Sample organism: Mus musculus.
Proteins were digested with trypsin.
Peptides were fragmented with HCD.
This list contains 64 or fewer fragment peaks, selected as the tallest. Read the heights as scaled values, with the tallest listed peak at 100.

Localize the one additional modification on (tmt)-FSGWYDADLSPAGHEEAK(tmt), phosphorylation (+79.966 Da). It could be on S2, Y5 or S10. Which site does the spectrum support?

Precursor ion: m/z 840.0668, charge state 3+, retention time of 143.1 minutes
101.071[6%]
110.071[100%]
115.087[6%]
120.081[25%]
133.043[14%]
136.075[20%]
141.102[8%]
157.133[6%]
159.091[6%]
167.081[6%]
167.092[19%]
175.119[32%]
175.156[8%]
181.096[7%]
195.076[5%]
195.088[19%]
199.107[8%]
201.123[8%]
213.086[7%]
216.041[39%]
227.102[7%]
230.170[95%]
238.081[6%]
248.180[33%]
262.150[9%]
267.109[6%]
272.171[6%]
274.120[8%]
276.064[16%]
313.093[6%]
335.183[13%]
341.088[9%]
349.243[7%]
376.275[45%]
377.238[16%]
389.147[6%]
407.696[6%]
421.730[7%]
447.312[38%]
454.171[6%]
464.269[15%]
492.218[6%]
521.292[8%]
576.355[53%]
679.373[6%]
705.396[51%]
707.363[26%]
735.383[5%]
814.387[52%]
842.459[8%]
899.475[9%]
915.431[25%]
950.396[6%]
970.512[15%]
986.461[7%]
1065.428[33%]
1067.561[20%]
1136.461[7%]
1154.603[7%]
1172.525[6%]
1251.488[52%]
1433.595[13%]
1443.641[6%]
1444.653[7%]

b2 at 464.269, b3 at 521.292 and b4 at 707.363: consistent with Y5, not with S2. Take b6 at 1065.428, b7 at 1136.461 and b8 at 1251.488: this evidence fits Y5 and not S10. So it is Y5: (tmt)-FSGWY(ph)DADLSPAGHEEAK(tmt).

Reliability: 99%
Assignments: {"376.275": "y1", "447.312": "y2", "576.355": "y3", "705.396": "y4", "842.459": "y5", "421.730": "y5++", "899.475": "y6", "970.512": "y7", "1067.561": "y8", "1154.603": "y9", "377.238": "b1", "464.269": "b2", "521.292": "b3", "707.363": "b4", "950.396": "b5", "1065.428": "b6", "1136.461": "b7", "1251.488": "b8", "1433.595": "b10-H2O", "349.243": "a1", "679.373": "a4", "167.092": "int(GH-CO)", "195.088": "int(GH)", "201.123": "int(LS)", "267.109": "int(HE)", "492.218": "int(PAGHE)", "110.071": "Imm-H", "120.081": "Imm-F", "136.075": "Imm-Y", "159.091": "Imm-W", "216.041": "Imm-Y(ph)", "230.170": "cleaved tag"}